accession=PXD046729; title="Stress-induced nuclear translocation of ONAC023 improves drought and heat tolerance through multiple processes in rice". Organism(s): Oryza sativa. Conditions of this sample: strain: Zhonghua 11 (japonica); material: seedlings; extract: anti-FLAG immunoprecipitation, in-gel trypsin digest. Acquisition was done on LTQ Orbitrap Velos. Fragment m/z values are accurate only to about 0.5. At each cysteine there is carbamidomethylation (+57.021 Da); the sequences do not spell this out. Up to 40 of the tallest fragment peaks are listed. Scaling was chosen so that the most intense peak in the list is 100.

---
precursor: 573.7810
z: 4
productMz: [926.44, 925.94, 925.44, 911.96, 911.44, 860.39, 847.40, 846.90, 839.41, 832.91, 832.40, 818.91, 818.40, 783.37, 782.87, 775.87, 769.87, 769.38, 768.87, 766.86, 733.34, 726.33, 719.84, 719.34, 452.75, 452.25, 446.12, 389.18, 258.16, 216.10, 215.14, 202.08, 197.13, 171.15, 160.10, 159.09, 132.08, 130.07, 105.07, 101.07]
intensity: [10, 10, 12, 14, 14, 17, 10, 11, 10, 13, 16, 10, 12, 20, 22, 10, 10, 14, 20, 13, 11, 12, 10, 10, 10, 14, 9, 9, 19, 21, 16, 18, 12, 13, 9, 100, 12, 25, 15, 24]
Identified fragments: none
Putative peptide: unidentified
Neutral mass: 2291.095 Da